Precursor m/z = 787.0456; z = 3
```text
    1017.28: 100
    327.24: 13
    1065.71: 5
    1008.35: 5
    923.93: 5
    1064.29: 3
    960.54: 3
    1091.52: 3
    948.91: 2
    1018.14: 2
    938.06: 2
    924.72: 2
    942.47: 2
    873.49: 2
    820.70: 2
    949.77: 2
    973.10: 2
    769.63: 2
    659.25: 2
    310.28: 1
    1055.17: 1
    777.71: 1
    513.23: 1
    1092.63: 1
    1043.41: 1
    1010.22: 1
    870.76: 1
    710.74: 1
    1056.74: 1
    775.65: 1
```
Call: VWEPLHEEAPKDQWTWPPN - fairly high, 90%
Theoretical neutral mass: 2358.1069 Da; Cleavages seen: 4 of 18; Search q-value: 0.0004; From protein: NADH dehydrogenase [ubiquinone] 1 alpha subcomplex subunit 5 (A0A8W8L022); Neutral mass: 2358.115 Da
Fragment annotation: 327.24 is y3; 923.93 is b15^2+; 1017.28 is b16^2+; 1065.71 is b17^2+; 1091.52 is b9; 1092.63 is b9 iso1

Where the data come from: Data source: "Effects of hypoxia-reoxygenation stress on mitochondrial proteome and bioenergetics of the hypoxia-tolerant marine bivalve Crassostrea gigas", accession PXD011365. The analysed material came from Magallana gigas. Recorded for this sample: material: gill mitochondria. Peptides were generated by digestion with trypsin. Precursors were fragmented using CID. The fragment scans are low resolution (about ±0.5 m/z).